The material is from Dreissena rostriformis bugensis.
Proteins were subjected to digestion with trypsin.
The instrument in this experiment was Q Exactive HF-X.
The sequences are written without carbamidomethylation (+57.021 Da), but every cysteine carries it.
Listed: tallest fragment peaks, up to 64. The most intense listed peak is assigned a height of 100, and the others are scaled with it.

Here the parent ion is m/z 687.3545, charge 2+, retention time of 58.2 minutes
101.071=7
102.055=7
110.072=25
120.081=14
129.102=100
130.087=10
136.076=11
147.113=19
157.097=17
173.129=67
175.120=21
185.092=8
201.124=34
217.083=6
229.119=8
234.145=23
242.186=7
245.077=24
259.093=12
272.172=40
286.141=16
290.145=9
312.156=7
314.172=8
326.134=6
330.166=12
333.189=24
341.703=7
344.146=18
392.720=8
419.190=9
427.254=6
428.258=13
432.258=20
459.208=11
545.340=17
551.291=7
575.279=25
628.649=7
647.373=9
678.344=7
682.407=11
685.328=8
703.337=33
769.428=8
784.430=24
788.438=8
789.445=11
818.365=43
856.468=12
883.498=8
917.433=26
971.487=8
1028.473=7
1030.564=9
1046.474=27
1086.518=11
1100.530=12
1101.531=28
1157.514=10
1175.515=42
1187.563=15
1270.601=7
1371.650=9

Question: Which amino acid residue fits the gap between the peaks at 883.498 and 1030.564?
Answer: Gap of 147.066 observed, consistent with residue mass 147.068 for phenylalanine (F).

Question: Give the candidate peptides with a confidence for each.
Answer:
#1 EDVFVHQTAISK [secure, 99%]

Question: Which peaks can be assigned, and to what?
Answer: 147.113 [y1] | 234.145 [y2] | 647.373 [y6] | 784.430 [y7] | 392.720 [y7++] | 883.498 [y8] | 1030.564 [y9] | 245.077 [b2] | 344.146 [b3] | 129.102 [y1-H2O] | 130.087 [y1-NH3] | 326.134 [b3-H2O] | 102.055 [a1] | 217.083 [a2] | 101.071 [imm. Q] | 110.072 [imm. H] | 120.081 [imm. F]

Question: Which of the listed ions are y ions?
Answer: y1, y2, y6, y7, y8 and y9.